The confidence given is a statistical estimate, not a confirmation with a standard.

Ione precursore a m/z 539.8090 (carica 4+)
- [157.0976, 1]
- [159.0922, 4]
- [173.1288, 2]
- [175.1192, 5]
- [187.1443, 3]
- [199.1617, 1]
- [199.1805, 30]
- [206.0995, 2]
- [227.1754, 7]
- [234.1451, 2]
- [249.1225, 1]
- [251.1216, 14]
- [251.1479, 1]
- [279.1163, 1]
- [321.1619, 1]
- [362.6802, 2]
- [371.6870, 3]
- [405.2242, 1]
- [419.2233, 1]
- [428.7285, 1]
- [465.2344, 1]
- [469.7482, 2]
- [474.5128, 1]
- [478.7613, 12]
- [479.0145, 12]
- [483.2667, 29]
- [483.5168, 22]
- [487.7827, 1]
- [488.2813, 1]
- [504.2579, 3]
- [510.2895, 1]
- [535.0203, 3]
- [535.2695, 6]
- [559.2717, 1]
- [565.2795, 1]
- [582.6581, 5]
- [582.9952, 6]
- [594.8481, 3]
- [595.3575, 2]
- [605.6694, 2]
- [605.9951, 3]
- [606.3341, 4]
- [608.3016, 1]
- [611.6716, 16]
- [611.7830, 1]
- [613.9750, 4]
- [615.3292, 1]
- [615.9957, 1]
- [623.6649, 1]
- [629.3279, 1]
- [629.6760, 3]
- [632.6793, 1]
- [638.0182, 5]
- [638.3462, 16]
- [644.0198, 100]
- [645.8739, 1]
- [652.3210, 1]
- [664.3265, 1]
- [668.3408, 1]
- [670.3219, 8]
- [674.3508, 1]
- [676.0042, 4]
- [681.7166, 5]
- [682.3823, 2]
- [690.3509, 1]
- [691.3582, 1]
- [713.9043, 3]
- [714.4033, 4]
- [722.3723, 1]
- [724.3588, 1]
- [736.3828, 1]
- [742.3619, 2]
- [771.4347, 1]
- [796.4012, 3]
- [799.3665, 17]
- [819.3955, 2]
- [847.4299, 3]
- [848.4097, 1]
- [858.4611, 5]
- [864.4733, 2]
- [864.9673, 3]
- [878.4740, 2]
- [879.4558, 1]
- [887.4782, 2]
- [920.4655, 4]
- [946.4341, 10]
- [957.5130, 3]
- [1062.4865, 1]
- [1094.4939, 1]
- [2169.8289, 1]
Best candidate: LLPSYRHTITVSC(cam)LRAIR
ID confidence: very high, 99%
Also possible: n/a
Chemical formula: C95H162N30O25S | Theoretical neutral mass: 2155.2048 Da | Intensity explained: 55% | Cleavages seen: 8 of 17 | Protein match: Transcription initiation factor TFIID subunit 2 (TAF2, Q6P1X5) | Position in protein: 842-859 | Taxon: Homo sapiens | Neutral mass: 2155.207 Da | Order not fixed by the main ion series: Y5-R6, H7-T8, I9-T10, V11-I17
Annotation: y1 = 175.12, a2 = 199.18, b2 = 227.18, y16++++ = 483.27, y16++++ M+1 = 483.52, y8++ = 487.78, y8++ M+1 = 488.28, internal PSYR = 504.26, y14+++ = 582.66, y14+++ M+1 = 583.00, y10++ = 594.85, y15+++ = 611.67, y16+++ = 644.02, y17+++ = 681.72, y12++ = 713.90, y12++ M+1 = 714.40, internal PSYRHT = 742.36, y6-NH3 = 771.43, y7-NH3 = 858.46, y14-H2O++ = 864.47, y14-NH3++ = 864.97
Likely also present: MFEC(cam)YLSK/2 at m/z 539.24, with y2 = 234.15, b2 = 279.12, y4 = 510.29, y5 = 670.32, y6 = 799.37, y7 = 946.43

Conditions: The sample derives from Homo sapiens. Recorded for this sample: strain: U2OS; treatment: hydroxyurea; time: 24 h; extract: His10-SUMO-2 conjugate purification (denaturing). Proteolytic enzyme: trypsin. Fragmentation = HCD.